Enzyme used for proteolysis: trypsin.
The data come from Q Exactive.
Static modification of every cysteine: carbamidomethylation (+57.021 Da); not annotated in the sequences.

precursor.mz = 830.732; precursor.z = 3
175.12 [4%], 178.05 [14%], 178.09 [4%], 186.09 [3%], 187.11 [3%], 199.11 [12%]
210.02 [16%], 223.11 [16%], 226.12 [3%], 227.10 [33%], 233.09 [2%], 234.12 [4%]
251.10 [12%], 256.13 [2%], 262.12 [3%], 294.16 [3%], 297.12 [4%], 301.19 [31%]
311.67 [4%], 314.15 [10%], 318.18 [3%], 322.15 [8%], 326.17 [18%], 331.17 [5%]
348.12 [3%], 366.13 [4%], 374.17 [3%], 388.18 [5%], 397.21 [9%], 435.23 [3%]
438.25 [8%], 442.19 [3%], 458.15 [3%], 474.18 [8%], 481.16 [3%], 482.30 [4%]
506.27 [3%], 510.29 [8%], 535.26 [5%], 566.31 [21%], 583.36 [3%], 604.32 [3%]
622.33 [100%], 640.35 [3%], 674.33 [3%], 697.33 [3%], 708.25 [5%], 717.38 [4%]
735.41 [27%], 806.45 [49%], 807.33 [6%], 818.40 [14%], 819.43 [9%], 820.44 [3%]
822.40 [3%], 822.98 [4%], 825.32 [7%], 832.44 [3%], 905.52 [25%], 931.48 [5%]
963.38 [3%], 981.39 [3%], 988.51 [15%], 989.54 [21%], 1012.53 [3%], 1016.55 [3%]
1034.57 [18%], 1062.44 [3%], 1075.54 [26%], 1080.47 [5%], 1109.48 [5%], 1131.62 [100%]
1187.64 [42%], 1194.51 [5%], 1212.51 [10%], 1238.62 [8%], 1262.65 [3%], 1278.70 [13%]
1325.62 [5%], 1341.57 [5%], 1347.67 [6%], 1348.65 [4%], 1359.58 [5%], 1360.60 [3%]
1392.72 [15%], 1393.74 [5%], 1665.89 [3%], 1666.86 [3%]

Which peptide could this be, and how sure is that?
#1 YSDN(+0.98)GTSVSSVNFPEVALPSHPGK - 98%

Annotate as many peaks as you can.
187.11: y2-NH3 | 199.11: internal PE-CO | 223.11: a2 | 227.10: internal PE | 233.09: b2-H2O | 234.12: internal NF-CO | 251.10: b2 | 262.12: internal NF | 301.19: y3 | 311.67: y6(2+) | 322.15: internal PSH | 326.17: internal PEV | 348.12: b3-H2O | 366.13: b3 | 374.17: internal FPE | 388.18: internal SSVN | 397.21: internal PEVA | 435.23: internal LPSH | 438.25: y4 | 481.16: b4 | 510.29: internal PEVAL | 566.31: y11(2+) | 604.32: y6-H2O | 622.33: y6 | 708.25: b7-H2O | 735.41: y7 | 806.45: y8 | 807.33: b8-H2O | 825.32: b8 | 905.52: y9 | 981.39: b10-H2O | 1016.55: y10-H2O | 1034.57: y10 | 1080.47: b11-H2O | 1131.62: y11 | 1194.51: b12-H2O | 1212.51: b12 | 1278.70: y12 | 1341.57: b13-H2O | 1359.58: b13 | 1392.72: y13 | 1665.89: y16

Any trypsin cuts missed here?
It has none.

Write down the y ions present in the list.
y3, y4, y6, y7, y8, y9, y10, y11, y12, y13 and y16.

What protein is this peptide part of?
D-3-phosphoglycerate dehydrogenase (serA, Q9I6H5), residues 315 to 338.

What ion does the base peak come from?
What appears at m/z 1131.62 is y11, namely the last 11 residues (PEVALPSHPGK), charge 1+.